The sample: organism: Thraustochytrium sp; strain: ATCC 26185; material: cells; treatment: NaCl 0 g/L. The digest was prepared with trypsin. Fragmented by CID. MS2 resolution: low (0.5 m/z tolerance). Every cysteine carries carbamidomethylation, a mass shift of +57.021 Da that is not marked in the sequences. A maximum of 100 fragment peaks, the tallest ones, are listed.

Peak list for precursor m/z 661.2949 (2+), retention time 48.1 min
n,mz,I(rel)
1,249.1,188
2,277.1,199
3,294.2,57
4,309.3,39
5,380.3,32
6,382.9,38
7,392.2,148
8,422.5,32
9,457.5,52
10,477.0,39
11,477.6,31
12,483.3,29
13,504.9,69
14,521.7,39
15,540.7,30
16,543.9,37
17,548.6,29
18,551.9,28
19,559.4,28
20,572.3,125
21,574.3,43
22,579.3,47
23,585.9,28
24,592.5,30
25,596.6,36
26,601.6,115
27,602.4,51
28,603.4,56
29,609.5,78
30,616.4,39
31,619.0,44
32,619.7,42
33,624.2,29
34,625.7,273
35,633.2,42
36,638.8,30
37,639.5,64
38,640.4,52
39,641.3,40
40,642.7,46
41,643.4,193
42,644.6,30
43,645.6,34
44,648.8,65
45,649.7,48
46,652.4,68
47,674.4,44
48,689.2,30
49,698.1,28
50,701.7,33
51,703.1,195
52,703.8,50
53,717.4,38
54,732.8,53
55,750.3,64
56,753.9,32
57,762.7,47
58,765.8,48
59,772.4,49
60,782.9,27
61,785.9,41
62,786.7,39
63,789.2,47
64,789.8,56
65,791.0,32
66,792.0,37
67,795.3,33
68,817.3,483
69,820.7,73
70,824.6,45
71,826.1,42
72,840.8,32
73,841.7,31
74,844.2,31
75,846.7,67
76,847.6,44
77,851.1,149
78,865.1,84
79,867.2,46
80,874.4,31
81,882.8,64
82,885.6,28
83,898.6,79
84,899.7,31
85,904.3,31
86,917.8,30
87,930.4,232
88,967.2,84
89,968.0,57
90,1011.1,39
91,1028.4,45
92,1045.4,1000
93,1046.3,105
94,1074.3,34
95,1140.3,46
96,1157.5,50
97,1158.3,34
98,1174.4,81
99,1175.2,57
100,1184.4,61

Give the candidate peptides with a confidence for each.
FEDLNMDYFK
Match confidence: high, 99%

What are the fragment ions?
294.2 is y2 +FK, 572.3 is y4 +DY, 703.1 is y5 +M, 817.3 is y6 +N, 930.4 is y7 +L, 1045.4 is y8 +D, 1174.4 is y9 +E, 277.1 is b2 +FE, 392.2 is b3 +D, 750.3 is b6 +LNM, 865.1 is b7 +D, 249.1 is a2, 1046.3 is y8 13C

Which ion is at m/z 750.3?
Ion b6 is the peak at m/z 750.3: the first 6 residues (FEDLNM), charge 1+.